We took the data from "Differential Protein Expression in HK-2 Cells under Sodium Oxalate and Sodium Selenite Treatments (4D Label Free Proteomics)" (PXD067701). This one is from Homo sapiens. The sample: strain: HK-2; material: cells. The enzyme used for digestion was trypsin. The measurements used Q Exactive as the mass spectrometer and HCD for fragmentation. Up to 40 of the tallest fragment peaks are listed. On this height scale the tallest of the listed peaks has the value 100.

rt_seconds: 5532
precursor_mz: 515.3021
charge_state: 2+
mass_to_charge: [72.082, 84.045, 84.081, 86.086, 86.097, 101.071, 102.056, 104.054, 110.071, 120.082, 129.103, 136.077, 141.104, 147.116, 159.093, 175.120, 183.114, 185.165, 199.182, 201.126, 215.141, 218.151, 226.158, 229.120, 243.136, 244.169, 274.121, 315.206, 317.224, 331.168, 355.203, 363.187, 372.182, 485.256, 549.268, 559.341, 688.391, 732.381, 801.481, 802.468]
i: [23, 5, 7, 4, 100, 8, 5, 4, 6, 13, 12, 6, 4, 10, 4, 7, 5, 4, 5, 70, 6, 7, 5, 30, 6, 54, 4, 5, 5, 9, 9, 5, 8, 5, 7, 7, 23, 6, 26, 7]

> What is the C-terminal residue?
K, that is, lysine.

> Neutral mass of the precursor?
The m/z less the proton mass (1.00728), all multiplied by 2, is 1028.590 Da.

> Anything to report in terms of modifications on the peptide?
Nope.

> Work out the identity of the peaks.
y1 +K = 147.116, y2 +A = 218.151, y3 +V = 317.224, y5 +EL = 559.341, y6 +E = 688.391, y7 +L = 801.481, b2 +DL = 229.120, y1-H2O = 129.103, a2 = 201.126, internal-LE-CO = 215.141, internal-LE = 243.136, internal-LEE = 372.182, imm V = 72.082, imm E-H2O = 84.045, imm K-NH3 = 84.081, imm L/I = 86.097, imm E = 102.056

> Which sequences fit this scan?
DLLEELVAK
Confidence in the match: almost certain

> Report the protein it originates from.
m-AAA protease-interacting protein 1, mitochondrial (MAIP1, Q8WWC4), residues 165 to 173.

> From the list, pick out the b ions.
b2.

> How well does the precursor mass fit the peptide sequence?
Calculated m/z 515.2950 implies an error of +13.8 ppm.